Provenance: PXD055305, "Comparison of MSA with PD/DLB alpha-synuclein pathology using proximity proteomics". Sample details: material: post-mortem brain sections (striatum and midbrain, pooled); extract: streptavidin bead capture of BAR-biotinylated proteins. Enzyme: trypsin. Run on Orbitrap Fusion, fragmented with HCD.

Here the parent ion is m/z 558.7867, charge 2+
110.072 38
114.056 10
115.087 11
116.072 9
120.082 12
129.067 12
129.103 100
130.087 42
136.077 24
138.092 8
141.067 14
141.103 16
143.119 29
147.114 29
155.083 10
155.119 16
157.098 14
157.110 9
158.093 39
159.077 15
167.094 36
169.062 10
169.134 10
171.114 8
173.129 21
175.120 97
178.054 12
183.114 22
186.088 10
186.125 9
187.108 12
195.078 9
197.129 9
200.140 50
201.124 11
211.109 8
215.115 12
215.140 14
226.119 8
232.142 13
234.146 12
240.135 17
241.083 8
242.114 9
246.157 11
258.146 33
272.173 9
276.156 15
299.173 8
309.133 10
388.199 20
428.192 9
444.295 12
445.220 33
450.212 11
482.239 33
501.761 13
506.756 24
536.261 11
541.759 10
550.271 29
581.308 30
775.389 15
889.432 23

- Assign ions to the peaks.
  110.072 immonium H, 136.077 immonium Y, 157.110 y1-H2O, 158.093 y1-NH3, 175.120 y1, 200.140 a2, 211.109 b2-NH3, 215.115 y2-NH3, 232.142 y2, 388.199 y6++, 445.220 y7++, 482.239 y4, 501.761 y8++, 536.261 b4, 550.271 prec-NH3++, 581.308 y5, 775.389 y6, 889.432 y7

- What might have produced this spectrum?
  * NLNH[Carbamidomethyl]VSYGR (confidence 0.90)

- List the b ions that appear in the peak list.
  b4.

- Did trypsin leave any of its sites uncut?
  No.

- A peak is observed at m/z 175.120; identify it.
  Peak m/z 175.120 -> y1: the last residue (R), charge 1+.